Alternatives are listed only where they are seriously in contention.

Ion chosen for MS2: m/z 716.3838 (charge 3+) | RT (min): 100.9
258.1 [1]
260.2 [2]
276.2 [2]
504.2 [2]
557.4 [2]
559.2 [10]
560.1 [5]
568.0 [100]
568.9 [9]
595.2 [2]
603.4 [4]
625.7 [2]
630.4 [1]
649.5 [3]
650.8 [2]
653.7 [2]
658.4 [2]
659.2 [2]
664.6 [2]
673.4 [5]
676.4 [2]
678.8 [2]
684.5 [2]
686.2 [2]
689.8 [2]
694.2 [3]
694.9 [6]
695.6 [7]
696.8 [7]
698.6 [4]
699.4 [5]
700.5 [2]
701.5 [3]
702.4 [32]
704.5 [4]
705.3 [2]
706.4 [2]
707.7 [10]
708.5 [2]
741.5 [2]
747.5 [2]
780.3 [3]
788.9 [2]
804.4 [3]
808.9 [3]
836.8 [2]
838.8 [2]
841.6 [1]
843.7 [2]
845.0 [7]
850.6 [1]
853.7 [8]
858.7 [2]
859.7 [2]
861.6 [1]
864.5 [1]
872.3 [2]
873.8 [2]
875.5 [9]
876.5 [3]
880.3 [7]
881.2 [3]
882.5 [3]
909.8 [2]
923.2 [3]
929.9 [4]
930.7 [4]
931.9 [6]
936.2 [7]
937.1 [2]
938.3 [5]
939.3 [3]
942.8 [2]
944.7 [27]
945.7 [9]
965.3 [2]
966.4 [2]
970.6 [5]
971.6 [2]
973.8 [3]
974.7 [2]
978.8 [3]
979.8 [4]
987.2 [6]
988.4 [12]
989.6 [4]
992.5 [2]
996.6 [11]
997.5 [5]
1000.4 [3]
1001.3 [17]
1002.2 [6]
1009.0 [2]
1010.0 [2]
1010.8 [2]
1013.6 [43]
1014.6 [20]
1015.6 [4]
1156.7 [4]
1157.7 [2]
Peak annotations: y9-H2O^2+ or y9-NH3^2+ (559.2), y9^2+ (568.0), b17^2+ (944.7), y17^2+ (973.8), y8-H2O (988.4), b10-NH3 (996.6), b10-NH3 M+1 (997.5), b18^2+ (1001.3), b10 (1013.6), b10 M+1 (1014.6)
First choice: [Carbamyl]-SAAGEIIRGDQRIFMAQIK, probability 85%
Modifications: carbamylation on the N-terminus | Calculated mass: 2146.1317 Da | Precursor mass error: -1.0 ppm | Cleavages seen: 4 of 18 | Order taken from the database: S1-A2, A3-D10, Q11-Q17

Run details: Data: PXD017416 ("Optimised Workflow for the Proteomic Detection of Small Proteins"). The sample comes from Bacillus subtilis subsp. subtilis str. 168. Proteins were digested with trypsin. The spectra were recorded with CID fragmentation. The fragment scans are low resolution (about ±0.5 m/z).